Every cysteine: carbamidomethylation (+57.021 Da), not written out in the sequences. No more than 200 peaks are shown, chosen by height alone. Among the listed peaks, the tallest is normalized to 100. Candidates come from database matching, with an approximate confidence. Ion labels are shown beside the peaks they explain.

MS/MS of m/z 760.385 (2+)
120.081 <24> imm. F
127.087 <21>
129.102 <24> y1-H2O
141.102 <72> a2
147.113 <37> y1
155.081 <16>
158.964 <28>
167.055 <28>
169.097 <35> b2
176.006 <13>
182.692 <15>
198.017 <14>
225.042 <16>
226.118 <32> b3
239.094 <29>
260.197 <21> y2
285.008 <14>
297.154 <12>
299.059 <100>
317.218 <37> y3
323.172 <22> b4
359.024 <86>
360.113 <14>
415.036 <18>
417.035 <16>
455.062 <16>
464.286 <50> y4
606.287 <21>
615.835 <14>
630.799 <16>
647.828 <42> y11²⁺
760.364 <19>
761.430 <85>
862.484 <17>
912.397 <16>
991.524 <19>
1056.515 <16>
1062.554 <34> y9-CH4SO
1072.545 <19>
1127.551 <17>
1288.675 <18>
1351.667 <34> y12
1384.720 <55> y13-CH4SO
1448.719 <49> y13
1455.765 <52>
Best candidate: APGPATDM(ox)WIFGLK - secure, 99%
Monoisotopic mass: 1518.7541 Da
Matched intensity: 42%
Bond coverage: 8 of 13
From protein: Heme-copper oxidase subunit I (coxA2, A0A060HMB4)
Order not fixed by the main ion series: A5-I10

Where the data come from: The specimen is from Nitrososphaera viennensis EN76. Sample conditions: strain: EN76; material: membrane fraction; medium: freshwater medium with ammonium chloride and pyruvate; setting: continuous bioreactor culture; extract: n-dodecyl-beta-D-maltoside solubilised membrane proteins, gel bands. Enzyme: trypsin. MS instrument: Q Exactive HF. Where isotope peaks gave a fragment's charge, it was converted to its singly charged m/z.